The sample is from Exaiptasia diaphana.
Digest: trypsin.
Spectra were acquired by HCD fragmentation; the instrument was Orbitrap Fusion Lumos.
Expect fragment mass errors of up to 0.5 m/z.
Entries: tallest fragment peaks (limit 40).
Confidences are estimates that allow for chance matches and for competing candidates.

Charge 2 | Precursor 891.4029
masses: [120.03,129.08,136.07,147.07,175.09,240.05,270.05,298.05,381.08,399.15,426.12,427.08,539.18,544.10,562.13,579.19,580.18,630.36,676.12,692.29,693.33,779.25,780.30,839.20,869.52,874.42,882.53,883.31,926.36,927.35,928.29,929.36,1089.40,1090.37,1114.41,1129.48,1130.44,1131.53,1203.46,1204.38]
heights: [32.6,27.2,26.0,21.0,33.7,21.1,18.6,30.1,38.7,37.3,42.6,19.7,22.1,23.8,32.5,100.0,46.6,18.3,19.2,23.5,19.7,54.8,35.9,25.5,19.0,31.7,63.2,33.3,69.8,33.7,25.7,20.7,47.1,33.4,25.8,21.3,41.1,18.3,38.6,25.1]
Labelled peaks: 120.03 Imm-F, 136.07 Imm-Y, 175.09 y1, 298.05 b2-NH3, 399.15 b3-NH3, 562.13 b4-NH3 or y4-NH3, 579.19 y4 or b4, 676.12 b5-NH3, 692.29 y5, 779.25 y6, 780.30 y6 13C, 839.20 b6-NH3, 882.53 prec-H2O 2+, 926.36 y7, 927.35 y7 13C, 1089.40 y8, 1203.46 y9, 1204.38 y9 13C
Peptide: QE[Carbamidomethyl]TYNYFSLPFC[Carbamidomethyl]R
Confidence in the match: likely, 70%
Could also be: n/a